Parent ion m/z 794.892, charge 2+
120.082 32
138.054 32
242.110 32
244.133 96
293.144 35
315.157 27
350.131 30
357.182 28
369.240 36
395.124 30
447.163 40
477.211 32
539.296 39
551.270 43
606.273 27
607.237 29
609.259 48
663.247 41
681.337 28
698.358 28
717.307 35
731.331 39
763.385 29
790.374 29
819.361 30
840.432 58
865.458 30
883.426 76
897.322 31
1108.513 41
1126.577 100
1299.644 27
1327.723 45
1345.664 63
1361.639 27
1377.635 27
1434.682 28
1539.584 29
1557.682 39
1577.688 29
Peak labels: y2 (244.133) | y3 (315.157) | y8 (840.432) | y11 (1126.577) | b3 (350.131) | b13 (1345.664) | y11-H2O (1108.513) | b7-H2O (731.331) | b8-NH3 (819.361) | int(TSAP) (357.182) | imm F (120.082)
Shortlist:
  DSFLGQTSIHTSAPQ, high
Theoretical neutral mass: 1587.7529 Da; Intensity explained: 35%; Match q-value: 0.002; Source protein: SEC23-interacting protein (SEC23IP, Q9Y6Y8); Order taken from the database: D1-F3, G5-T7, S8-S12, P14-Q15

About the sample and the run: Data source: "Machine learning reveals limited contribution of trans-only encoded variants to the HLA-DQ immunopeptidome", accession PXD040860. Sample source (organism): Homo sapiens. Experimental condition: run type: fraction series; strain: IHW09013; material: HLA-homozygous B lymphoblastoid cells; medium: RPMI with 15% fetal bovine serum and sodium pyruvate; extract: HLA-DQ-bound peptides (SPVL3 antibody affinity eluate); fraction: RP-HPLC fraction 19. The peptides went into the measurement without being digested by a protease. The mass spectrometer used for acquisition was TripleTOF 5600.